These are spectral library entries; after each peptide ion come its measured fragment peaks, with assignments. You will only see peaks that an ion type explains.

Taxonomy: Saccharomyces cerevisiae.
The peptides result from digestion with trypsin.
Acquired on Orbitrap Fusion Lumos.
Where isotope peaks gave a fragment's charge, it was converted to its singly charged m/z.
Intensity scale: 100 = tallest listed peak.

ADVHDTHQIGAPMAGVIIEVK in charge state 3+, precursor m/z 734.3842
187.072 ... 3 (b2),
201.106 ... 10 (int PM-CO),
229.101 ... 9 (int PM),
246.182 ... 13 (y2),
300.139 ... 7 (int APM),
341.219 ... 4 (int AGVI),
356.219 ... 3 (int IIE),
357.162 ... 6 (int GAPM),
357.215 ... 5 (y3-H2O),
375.225 ... 6 (y3),
423.200 ... 5 (b4),
456.229 ... 12 (int PMAGV),
488.309 ... 12 (y4),
538.223 ... 3 (b5),
569.314 ... 12 (int PMAGVI),
601.394 ... 14 (y5),
639.275 ... 8 (b6),
700.462 ... 3 (y6),
748.340 ... 17 (a7),
757.484 ... 23 (y7),
758.324 ... 7 (b7-H2O),
776.334 ... 35 (b7),
828.521 ... 41 (y8),
876.399 ... 16 (a8),
886.382 ... 4 (b8-H2O),
904.394 ... 95 (b8),
959.562 ... 23 (y9),
989.483 ... 17 (a9),
1017.478 ... 20 (b9),
1056.615 ... 100 (y10),
1057.478 ... 4 (b10-NH3),
1074.500 ... 61 (b10),
1117.542 ... 13 (a11),
1127.652 ... 8 (y11),
1128.515 ... 6 (b11-NH3),
1145.536 ... 78 (b11),
1184.673 ... 38 (y12),
1242.590 ... 6 (b12),
1297.759 ... 11 (y13),
1373.631 ... 5 (b13),
1444.671 ... 6 (b14),
1501.689 ... 22 (b15),
1600.758 ... 15 (b16),
1713.842 ... 4 (b17)
Estimated probability: 99%